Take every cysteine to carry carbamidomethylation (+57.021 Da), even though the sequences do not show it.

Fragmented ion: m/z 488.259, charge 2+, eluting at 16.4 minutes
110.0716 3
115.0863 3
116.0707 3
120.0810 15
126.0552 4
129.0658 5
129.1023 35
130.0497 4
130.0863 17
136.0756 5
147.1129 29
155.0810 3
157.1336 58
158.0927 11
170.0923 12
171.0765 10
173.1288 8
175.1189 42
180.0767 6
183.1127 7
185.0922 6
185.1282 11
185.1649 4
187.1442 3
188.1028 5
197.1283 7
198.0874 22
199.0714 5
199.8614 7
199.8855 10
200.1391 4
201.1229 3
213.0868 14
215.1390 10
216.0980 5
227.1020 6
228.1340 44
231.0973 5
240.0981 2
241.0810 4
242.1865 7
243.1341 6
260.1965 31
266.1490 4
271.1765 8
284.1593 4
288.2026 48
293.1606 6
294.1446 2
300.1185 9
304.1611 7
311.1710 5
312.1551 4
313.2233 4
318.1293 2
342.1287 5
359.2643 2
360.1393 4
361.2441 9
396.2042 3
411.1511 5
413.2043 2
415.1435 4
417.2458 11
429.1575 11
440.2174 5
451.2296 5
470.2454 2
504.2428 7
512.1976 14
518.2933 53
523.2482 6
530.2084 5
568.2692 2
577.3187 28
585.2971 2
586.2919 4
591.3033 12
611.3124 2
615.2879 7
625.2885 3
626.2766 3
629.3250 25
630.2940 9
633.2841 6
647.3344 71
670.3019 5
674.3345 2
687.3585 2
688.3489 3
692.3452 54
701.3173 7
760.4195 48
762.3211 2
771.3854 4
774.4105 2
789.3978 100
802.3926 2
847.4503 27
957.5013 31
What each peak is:
y1 +R	175.1189
y2 +I	288.2026
y3 +E	417.2458
y4 +T	518.2933
y5 +E	647.3344
y6 +I	760.4195
y7 +S	847.4503
b2 +QS	216.0980
y1-NH3	158.0927
y2-NH3	271.1765
y5-H2O	629.3250
b2-H2O	198.0874
b2-NH3	199.0714
b3-H2O	311.1710
b3-NH3	312.1551
b4-H2O	440.2174
b6-H2O	670.3019
a2	188.1028
int. ETE-H2O	342.1287
int. ETE	360.1393
Putative peptide: QSIETEIR
How sure: 0.99
Other possibilities: nothing close
Monoisotopic mass: 974.5033 Da; Explained intensity: 33%; Bonds covered: 7 of 7; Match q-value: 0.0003; Neutral mass: 974.503 Da; Stretches of unproven order: none

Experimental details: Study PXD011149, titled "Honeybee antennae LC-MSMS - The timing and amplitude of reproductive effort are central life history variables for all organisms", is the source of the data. Sample organism: Apis mellifera. The protease here was trypsin. Acquisition was done on Q Exactive.